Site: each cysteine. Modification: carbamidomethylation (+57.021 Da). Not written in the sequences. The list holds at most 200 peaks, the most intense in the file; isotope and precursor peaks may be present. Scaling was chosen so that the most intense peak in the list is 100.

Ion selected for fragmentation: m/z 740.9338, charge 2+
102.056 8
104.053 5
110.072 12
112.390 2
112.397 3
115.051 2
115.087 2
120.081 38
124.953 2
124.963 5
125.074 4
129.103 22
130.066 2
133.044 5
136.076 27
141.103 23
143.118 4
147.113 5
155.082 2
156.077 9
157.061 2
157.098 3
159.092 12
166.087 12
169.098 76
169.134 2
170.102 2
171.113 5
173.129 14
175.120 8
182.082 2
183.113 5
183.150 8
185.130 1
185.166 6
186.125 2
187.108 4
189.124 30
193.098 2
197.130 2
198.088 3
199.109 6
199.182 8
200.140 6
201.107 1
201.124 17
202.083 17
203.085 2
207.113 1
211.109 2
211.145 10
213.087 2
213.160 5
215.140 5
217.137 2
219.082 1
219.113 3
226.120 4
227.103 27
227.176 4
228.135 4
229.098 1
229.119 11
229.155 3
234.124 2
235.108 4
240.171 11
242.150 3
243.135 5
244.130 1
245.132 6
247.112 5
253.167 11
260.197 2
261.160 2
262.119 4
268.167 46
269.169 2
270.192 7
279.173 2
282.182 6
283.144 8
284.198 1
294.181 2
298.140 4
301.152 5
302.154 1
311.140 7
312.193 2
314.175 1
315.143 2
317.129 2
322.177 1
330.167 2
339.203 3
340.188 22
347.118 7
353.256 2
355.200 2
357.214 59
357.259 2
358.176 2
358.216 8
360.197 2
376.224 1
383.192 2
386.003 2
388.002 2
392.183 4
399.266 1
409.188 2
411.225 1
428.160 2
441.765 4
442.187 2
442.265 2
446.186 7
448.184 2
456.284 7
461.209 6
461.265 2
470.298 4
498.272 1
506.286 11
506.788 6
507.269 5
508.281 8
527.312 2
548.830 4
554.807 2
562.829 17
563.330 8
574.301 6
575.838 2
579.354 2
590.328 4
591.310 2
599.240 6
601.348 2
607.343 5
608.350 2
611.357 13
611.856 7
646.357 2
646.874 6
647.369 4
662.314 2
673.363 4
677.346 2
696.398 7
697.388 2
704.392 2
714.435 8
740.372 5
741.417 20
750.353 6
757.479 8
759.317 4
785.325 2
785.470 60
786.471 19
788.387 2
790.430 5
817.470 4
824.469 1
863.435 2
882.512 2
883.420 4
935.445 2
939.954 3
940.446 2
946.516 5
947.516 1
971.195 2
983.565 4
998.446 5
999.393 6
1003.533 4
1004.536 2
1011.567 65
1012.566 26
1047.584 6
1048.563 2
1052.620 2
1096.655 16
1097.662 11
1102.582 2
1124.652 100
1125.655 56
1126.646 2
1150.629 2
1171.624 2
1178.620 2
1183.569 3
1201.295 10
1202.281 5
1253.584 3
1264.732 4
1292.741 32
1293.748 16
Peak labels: Imm-E at 102.056, Imm-F at 120.081, y2-H2O at 171.113, y2 at 189.124, y3-H2O at 242.150, b2-NH3 at 253.167, PAV internal at 268.167, PAV internal isotope at 269.169, b2 at 270.192, LAP internal at 282.182, APE internal at 298.140, PEL-H2O internal at 322.177, y4-H2O at 339.203, PEL internal at 340.188, y4 at 357.214, y4 isotope at 358.216, LAPE internal at 411.225, b8++ at 441.765, b8++ isotope at 442.265, y5 at 470.298, b9++ at 506.286, b9++ isotope at 506.788, PELPA internal at 508.281, b10++ at 562.829, b10++ isotope at 563.330, b5 at 601.348, b11++ at 611.357, b11++ isotope at 611.856, b12++ at 646.874, y7 at 696.398, b6 at 714.435, a7 at 757.479, b7 at 785.470, b7 isotope at 786.471, a9 at 983.565, b9 at 1011.567, b9 isotope at 1012.566, a10 at 1096.655, a10 isotope at 1097.662, b10 at 1124.652, b10 isotope at 1125.655, b12 at 1292.741, b12 isotope at 1293.748
Putative IDs:
  LRPSFLAPELPAVA	almost certain
Modifications: none; Molecular formula: C70H113N17O18; Calculated monoisotopic mass: 1479.8449 Da; Precursor mass error: +5.5 ppm; Backbone bonds with an ion: 9 of 13; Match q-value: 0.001; Protein match: Trifunctional enzyme subunit beta, mitochondrial (NEMVEDRAFT_v1g120584, A7SJI9); Protein positions: 164-177; Organism: Nematostella vectensis; Cleavage: one end was not made by the enzyme

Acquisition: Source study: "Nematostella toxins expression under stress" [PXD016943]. The biological source of the sample is Nematostella vectensis. The sample: material: whole polyps (3 females pooled); strain: North Carolina population; treatment: control (20 °C, normal conditions). Protease for the digest: trypsin. The instrument was Q Exactive, and the fragmentation method was HCD.